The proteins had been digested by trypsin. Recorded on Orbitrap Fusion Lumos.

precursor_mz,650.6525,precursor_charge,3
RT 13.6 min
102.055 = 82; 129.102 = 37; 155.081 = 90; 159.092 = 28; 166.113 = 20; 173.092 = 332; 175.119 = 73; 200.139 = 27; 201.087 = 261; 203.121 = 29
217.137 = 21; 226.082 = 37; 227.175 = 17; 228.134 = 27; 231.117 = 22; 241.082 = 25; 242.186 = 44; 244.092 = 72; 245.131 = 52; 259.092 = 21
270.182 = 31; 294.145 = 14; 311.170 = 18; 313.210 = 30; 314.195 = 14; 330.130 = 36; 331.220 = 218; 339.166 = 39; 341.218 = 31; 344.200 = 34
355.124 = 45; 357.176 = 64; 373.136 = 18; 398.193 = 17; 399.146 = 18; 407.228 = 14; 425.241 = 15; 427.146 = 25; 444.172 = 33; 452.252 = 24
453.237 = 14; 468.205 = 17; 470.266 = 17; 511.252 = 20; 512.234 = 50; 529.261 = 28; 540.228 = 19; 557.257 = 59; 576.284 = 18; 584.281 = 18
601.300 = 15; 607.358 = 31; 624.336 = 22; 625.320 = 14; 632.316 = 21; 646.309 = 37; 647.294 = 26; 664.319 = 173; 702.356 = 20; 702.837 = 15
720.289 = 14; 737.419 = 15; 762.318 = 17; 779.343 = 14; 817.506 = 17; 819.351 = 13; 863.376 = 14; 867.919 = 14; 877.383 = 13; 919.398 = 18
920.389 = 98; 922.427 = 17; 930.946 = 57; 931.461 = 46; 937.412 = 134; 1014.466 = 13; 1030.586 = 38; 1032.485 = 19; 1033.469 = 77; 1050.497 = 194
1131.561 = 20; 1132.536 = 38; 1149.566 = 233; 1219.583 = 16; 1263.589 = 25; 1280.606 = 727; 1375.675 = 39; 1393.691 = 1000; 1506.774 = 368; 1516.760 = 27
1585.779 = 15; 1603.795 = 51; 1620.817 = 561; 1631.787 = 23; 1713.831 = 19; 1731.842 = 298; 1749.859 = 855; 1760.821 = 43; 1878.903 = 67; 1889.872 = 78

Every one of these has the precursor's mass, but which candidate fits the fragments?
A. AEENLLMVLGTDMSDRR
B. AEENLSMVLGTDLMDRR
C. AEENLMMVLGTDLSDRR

Candidate A: AEENLLMVLGTDMSDRR.

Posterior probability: 99%
Explained peaks: 175.119 y1, 331.220 y2, 166.113 y2++, 664.319 y5, 779.343 y6, 937.412 y8, 1050.497 y9, 1149.566 y10, 1280.606 y11, 1393.691 y12, 1506.774 y13, 1620.817 y14, 1749.859 y15, 1878.903 y16, 201.087 b2, 330.130 b3, 444.172 b4, 557.257 b5, 313.210 y2-H2O, 314.195 y2-NH3, 646.309 y5-H2O, 647.294 y5-NH3, 762.318 y6-NH3, 919.398 y8-H2O, 920.389 y8-NH3, 1032.485 y9-H2O, 1033.469 y9-NH3, 1131.561 y10-H2O, 1132.536 y10-NH3, 1263.589 y11-NH3, 1375.675 y12-H2O, 1603.795 y14-NH3, 1731.842 y15-H2O, 930.946 y16-H2O++, 427.146 b4-NH3, 540.228 b5-NH3, 173.092 a2, 529.261 a5, 200.139 int(NL-CO), 203.121 int(MV-CO), 217.137 int(LM-CO), 226.082 int(EN-H2O), 227.175 int(LL), 228.134 int(NL), 231.117 int(MV), 241.082 int(EE-H2O), 244.092 int(EN), 245.131 int(LM), 259.092 int(EE), 270.182 int(VLG), 339.166 int(ENL-H2O), 341.218 int(NLL), 344.200 int(LMV), 355.124 int(EEN-H2O), 357.176 int(ENL), 373.136 int(EEN), 102.055 imm. E